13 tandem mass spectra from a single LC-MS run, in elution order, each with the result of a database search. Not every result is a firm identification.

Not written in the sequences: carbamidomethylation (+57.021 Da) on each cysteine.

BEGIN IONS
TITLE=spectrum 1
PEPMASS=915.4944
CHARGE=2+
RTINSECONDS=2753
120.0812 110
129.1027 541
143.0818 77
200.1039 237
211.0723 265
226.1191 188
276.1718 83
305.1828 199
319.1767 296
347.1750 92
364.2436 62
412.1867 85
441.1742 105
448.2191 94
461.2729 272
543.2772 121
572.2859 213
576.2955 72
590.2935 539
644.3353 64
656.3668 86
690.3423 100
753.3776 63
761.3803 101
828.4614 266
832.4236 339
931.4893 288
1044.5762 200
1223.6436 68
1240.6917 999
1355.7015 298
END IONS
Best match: AAGFKDPVLVAANDGVGTK (confidence 99%)
Peak identities: {"immonium F": 120.0812, "y1-H2O": 129.1027, "b2": 143.0818, "b3": 200.1039, "internal FK": 276.1718, "y3": 305.1828, "a4": 319.1767, "b4": 347.1750, "internal GFKD": 448.2191, "y5": 461.2729, "b6-H2O": 572.2859, "y6": 576.2955, "b6": 590.2935, "y7": 690.3423, "y8": 761.3803, "y9": 832.4236, "y10": 931.4893, "y11": 1044.5762, "y13": 1240.6917, "y14": 1355.7015}

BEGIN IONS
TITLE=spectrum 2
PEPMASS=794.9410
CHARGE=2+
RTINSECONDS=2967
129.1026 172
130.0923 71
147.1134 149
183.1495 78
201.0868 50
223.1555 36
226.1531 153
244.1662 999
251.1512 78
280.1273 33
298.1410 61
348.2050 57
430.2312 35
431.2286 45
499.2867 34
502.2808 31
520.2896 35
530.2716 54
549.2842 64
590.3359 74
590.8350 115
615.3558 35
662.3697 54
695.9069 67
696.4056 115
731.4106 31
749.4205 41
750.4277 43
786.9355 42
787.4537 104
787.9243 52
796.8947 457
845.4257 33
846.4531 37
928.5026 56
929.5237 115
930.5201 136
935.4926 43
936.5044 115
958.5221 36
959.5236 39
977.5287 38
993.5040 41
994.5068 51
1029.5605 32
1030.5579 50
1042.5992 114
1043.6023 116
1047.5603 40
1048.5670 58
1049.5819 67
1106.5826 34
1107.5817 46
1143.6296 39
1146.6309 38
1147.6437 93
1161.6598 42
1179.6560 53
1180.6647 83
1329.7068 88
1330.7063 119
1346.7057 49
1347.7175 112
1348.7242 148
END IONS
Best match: EAPIHLSNLAIADPK (confidence 90%)
Peak identities: {"y1-H2O": 129.1026, "y1": 147.1134, "b2": 201.0868, "y2": 244.1662, "b3-H2O": 280.1273, "b3": 298.1410, "internal PIH": 348.2050, "y4": 430.2312, "b5-H2O": 530.2716, "b8-NH3": 845.4257}

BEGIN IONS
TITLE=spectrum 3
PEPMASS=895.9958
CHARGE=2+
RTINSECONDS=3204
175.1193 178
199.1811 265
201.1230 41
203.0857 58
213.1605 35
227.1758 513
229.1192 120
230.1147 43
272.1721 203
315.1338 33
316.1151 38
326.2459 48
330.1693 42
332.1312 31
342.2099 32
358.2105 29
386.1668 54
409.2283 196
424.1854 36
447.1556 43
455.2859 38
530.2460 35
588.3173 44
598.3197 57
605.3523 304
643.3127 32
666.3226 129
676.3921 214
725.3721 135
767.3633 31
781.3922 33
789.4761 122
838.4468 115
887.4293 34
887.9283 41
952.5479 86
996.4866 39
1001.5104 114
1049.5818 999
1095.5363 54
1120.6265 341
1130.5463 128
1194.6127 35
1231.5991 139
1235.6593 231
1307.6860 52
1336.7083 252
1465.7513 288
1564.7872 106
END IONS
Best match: LLVETDAPYLAPVPHR (confidence 99%)
Peak identities: {"y1": 175.1193, "a2": 199.1811, "internal VE-CO": 201.1230, "internal LV": 213.1605, "b2": 227.1758, "internal VE": 229.1192, "b3": 326.2459, "internal VET": 330.1693, "y3": 409.2283, "b4": 455.2859, "y5-NH3": 588.3173, "y5": 605.3523, "y6": 676.3921, "y7": 789.4761, "y8": 952.5479, "y9": 1049.5818, "y10": 1120.6265, "y11": 1235.6593, "y12": 1336.7083, "y13": 1465.7513, "y14": 1564.7872}

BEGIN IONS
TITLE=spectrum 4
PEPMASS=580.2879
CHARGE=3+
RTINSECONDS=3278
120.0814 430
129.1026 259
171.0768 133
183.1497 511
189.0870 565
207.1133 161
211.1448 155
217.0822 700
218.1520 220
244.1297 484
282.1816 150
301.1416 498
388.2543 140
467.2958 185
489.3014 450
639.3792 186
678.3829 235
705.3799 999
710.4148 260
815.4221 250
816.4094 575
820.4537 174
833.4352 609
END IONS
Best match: SEISFDNIQSETGLAK (confidence 90%)
Peak identities: {"immonium F": 120.0814, "y1-H2O": 129.1026, "a2": 189.0870, "b2": 217.0822, "y2": 218.1520, "y4": 388.2543, "y5": 489.3014, "y7": 705.3799, "y8-H2O": 815.4221, "y8-NH3": 816.4094, "y8": 833.4352}

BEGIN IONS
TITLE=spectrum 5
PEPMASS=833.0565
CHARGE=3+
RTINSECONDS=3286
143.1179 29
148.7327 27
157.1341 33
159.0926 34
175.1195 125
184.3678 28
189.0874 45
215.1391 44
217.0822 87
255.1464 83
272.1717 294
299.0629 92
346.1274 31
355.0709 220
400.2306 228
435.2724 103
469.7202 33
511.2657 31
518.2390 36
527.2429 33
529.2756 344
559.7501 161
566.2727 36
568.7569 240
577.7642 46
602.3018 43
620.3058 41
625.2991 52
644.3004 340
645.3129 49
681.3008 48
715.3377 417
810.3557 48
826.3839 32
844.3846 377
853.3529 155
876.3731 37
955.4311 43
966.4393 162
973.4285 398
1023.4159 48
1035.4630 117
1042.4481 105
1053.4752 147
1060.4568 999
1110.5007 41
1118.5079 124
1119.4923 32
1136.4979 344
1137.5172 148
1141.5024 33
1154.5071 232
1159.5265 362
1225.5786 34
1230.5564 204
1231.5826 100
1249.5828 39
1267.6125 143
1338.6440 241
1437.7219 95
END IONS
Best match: IEWHDGDLSTLAVSEEADEQPR (confidence 99%)
Peak identities: {"immonium W": 159.0926, "y1": 175.1195, "internal ST": 189.0874, "a2": 215.1391, "internal SE": 217.0822, "y2-NH3": 255.1464, "y2": 272.1717, "internal SEE": 346.1274, "y3": 400.2306, "y4-H2O": 511.2657, "b9-H2O^2": 518.2390, "b9^2": 527.2429, "y4": 529.2756, "b4": 566.2727, "b10-H2O^2": 568.7569, "b10^2": 577.7642, "b11-H2O^2": 625.2991, "y5": 644.3004, "b5": 681.3008, "y6": 715.3377, "y7-H2O": 826.3839, "y7": 844.3846, "b7": 853.3529, "b8": 966.4393, "y8": 973.4285, "b9-H2O": 1035.4630, "y9-H2O": 1042.4481, "b9": 1053.4752, "y9": 1060.4568, "y20-NH3^2": 1119.4923, "b10-H2O": 1136.4979, "y10-H2O": 1141.5024, "b10": 1154.5071, "y10": 1159.5265, "y11": 1230.5564, "b11-H2O": 1249.5828, "b11": 1267.6125, "b12": 1338.6440, "b13": 1437.7219}

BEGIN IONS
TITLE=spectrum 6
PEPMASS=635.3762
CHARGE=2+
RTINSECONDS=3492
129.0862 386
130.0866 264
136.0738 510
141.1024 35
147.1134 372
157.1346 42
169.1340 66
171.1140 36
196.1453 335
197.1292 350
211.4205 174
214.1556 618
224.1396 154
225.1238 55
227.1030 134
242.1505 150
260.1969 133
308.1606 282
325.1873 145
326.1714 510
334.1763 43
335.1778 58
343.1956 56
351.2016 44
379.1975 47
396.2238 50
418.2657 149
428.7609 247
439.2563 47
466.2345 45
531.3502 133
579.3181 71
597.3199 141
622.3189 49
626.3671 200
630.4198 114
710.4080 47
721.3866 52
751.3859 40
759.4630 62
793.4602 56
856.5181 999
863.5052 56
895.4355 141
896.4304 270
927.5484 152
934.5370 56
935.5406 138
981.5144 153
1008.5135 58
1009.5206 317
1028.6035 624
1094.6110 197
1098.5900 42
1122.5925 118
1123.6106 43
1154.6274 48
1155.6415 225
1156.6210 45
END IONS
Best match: QITAPEVLSAIK (confidence 99%)
Peak identities: {"y1-NH3": 130.0866, "y1": 147.1134, "a2": 214.1556, "b2-H2O": 224.1396, "b2-NH3": 225.1238, "internal PE": 227.1030, "b2": 242.1505, "y2": 260.1969, "b3-H2O": 325.1873, "b3-NH3": 326.1714, "b3": 343.1956, "b4-H2O": 396.2238, "y4": 418.2657, "y8^2": 428.7609, "internal PEVL": 439.2563, "y5": 531.3502, "b6-H2O": 622.3189, "precursor-H2O^2": 626.3671, "y6": 630.4198, "b7-H2O": 721.3866, "y7": 759.4630, "y8": 856.5181, "y9": 927.5484, "y10": 1028.6035}

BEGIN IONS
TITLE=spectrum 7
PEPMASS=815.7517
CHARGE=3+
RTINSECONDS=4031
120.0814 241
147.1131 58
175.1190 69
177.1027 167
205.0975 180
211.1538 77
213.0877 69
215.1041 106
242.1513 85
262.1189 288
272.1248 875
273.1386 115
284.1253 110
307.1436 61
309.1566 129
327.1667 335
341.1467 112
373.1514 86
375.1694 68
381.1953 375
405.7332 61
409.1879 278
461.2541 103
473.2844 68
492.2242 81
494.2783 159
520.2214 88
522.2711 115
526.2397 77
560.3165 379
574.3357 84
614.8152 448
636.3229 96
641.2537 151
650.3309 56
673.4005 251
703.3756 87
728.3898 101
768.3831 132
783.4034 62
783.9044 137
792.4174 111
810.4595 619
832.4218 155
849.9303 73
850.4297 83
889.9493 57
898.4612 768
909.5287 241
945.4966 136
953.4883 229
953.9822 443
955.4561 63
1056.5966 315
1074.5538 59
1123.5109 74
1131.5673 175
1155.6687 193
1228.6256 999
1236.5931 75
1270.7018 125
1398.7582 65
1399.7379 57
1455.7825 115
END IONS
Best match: GFGFIQPDQGGADVFVHISAVQR (confidence 99%)
Peak identities: {"immonium F": 120.0814, "y1": 175.1190, "a2": 177.1027, "b2": 205.0975, "internal PD": 213.0877, "internal IQ": 242.1513, "b3": 262.1189, "internal QPD": 341.1467, "a4": 381.1953, "y7^2": 405.7332, "b4": 409.1879, "y4": 473.2844, "a5": 494.2783, "b5": 522.2711, "y5": 560.3165, "b6": 650.3309, "y6": 673.4005, "y14^2": 728.3898, "y15-NH3^2": 783.9044, "y15^2": 792.4174, "y7": 810.4595, "y16^2": 849.9303, "y16^2 13C": 850.4297, "y17-NH3^2": 889.9493, "y17^2": 898.4612, "y8": 909.5287, "y18-H2O^2": 953.4883, "y18-NH3^2": 953.9822, "y9": 1056.5966, "y10": 1155.6687, "y11": 1270.7018, "y13": 1398.7582, "y14": 1455.7825}
Probable second peptide in the scan: VDGMPGEIEELWQK, 2+, precursor 815.90. Ions: y1 147.1131, b2 215.1041, b3 272.1248, y3 461.2541, y4 574.3357, y5 703.3756, y6 832.4218, y8 1074.5538, y9 1131.5673, y10 1228.6256

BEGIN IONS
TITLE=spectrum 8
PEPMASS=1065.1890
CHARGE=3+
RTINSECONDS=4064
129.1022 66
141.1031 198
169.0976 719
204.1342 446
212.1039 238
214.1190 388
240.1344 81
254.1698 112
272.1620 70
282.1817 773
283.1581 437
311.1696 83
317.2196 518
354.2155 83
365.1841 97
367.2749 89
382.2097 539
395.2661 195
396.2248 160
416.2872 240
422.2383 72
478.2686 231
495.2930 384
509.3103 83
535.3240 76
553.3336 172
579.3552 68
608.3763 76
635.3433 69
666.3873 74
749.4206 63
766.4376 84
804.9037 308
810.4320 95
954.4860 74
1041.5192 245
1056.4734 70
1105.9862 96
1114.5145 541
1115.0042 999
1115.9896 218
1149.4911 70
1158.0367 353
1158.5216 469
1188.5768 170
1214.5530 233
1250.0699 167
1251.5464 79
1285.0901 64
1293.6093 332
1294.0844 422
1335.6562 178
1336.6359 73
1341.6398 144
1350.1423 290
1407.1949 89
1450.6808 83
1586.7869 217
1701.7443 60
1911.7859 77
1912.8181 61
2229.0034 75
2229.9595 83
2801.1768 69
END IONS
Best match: VNPAILSALSPNADENHDFFSGSGSSYVIGK (confidence 99%)
Peak identities: {"y1-H2O": 129.1022, "internal PA-CO": 141.1031, "internal PA": 169.0976, "y2": 204.1342, "internal NP": 212.1039, "b2": 214.1190, "internal LSA": 272.1620, "internal PAI": 282.1817, "b3": 311.1696, "y3": 317.2196, "a4": 354.2155, "b4-NH3": 365.1841, "b4": 382.2097, "internal PAIL": 395.2661, "internal NPAI": 396.2248, "y4": 416.2872, "b5-NH3": 478.2686, "b5": 495.2930, "internal PAILSA": 553.3336, "y5": 579.3552, "b6": 608.3763, "y6": 666.3873, "b8-NH3": 749.4206, "b8": 766.4376, "y8": 810.4320, "y10": 954.4860, "y11": 1041.5192, "y21-NH3^2": 1105.9862, "y21^2": 1114.5145, "y22-NH3^2": 1149.4911, "y22^2": 1158.0367, "y12": 1188.5768, "y23^2": 1214.5530, "y24^2": 1250.0699, "y25-NH3^2": 1285.0901, "y25^2": 1293.6093, "y13": 1335.6562, "y26-NH3^2": 1341.6398, "y26^2": 1350.1423, "y14": 1450.6808}

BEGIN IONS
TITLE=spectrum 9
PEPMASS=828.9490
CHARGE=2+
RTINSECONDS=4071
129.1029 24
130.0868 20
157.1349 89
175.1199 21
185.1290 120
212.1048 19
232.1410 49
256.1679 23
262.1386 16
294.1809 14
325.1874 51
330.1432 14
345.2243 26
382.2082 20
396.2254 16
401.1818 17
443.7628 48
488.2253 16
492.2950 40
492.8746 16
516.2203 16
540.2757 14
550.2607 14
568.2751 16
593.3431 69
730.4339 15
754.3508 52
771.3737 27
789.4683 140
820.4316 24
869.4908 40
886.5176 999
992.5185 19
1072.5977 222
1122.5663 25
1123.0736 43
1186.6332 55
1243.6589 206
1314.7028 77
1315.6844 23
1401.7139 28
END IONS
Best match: ALASAGNWPPVTFLGR (confidence 99%)
Peak identities: {"a2": 157.1349, "y1": 175.1199, "b2": 185.1290, "y2": 232.1410, "b3": 256.1679, "internal PPV": 294.1809, "b4-H2O": 325.1874, "internal SAGN": 330.1432, "y3": 345.2243, "b5-H2O": 396.2254, "y8^2": 443.7628, "y4": 492.2950, "b7-NH3": 568.2751, "y5": 593.3431, "b8-NH3": 754.3508, "b8": 771.3737, "y7": 789.4683, "precursor-NH3^2": 820.4316, "y8-NH3": 869.4908, "y8": 886.5176, "y9": 1072.5977, "y10": 1186.6332, "y11": 1243.6589, "y12": 1314.7028, "y13": 1401.7139}

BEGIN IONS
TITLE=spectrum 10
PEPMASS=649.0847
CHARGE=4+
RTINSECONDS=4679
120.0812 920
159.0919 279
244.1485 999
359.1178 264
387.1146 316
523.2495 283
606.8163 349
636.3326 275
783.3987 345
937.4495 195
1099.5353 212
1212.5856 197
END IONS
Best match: DPNPVIFLENEILYGHHFDVPK (confidence 60%)
Peak identities: {"immonium F": 120.0812, "b5": 523.2495, "y10^2": 606.8163, "b6": 636.3326, "b7": 783.3987, "y9": 1099.5353}

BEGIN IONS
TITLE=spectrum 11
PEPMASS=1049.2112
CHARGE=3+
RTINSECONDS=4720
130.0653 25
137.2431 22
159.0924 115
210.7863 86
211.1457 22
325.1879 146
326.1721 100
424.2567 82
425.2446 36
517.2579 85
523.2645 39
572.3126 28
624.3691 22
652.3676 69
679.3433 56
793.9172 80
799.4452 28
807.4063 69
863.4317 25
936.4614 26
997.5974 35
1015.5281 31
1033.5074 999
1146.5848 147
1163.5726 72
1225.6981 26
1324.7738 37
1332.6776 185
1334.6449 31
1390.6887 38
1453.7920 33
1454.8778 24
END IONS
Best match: GGIPIDVFYQTGAAPLNVWIPEQGVANYR (confidence 90%)
Peak identities: {"immonium W": 159.0924, "internal IP": 211.1457, "b4": 325.1879, "internal PID": 326.1721, "internal PLNV": 424.2567, "y9^2": 517.2579, "y4": 523.2645, "internal PIDVF": 572.3126, "a7": 624.3691, "b7": 652.3676, "y6": 679.3433, "b8": 799.4452, "y7": 807.4063, "y8": 936.4614, "y9": 1033.5074, "y10": 1146.5848, "y11": 1332.6776, "b14": 1390.6887}

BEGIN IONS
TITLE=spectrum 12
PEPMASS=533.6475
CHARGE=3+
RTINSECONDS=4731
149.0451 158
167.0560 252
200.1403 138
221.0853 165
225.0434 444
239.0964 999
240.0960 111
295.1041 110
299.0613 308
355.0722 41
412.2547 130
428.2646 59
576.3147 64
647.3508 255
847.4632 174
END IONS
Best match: NLLAIVQSIATQTAR (confidence 90%)
Peak identities: {"a2": 200.1403, "b4": 412.2547, "y5": 576.3147, "y6": 647.3508, "y8": 847.4632}

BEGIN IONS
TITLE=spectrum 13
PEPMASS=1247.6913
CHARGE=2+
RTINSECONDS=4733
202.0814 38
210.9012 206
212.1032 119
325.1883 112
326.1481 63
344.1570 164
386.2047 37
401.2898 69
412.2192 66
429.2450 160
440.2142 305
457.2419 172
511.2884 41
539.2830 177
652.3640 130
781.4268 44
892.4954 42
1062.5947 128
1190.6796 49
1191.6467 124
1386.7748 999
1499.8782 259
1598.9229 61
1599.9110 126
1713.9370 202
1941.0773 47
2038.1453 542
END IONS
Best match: AASNIPNIDVLPVQGINVYDILR (confidence 90%)
Peak identities: {"internal SN": 202.0814, "b3-H2O": 212.1032, "internal NIP": 325.1883, "b4-H2O": 326.1481, "b4": 344.1570, "internal ASNI": 386.2047, "y3": 401.2898, "internal SNIP": 412.2192, "a5": 429.2450, "b5-NH3": 440.2142, "b5": 457.2419, "internal PNIDV": 539.2830, "internal PNIDVL": 652.3640, "b8": 781.4268, "y7": 892.4954, "y9": 1062.5947, "y12": 1386.7748, "y13": 1499.8782, "y14": 1598.9229, "y15": 1713.9370, "y17": 1941.0773, "y18": 2038.1453}

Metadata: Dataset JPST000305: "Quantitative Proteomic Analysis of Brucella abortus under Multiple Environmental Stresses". The origin of the sample is Brucella abortus. Sample details: strain: 104-M; material: cells. Proteins were proteolysed with trypsin. Measurements were performed with Q Exactive as the instrument.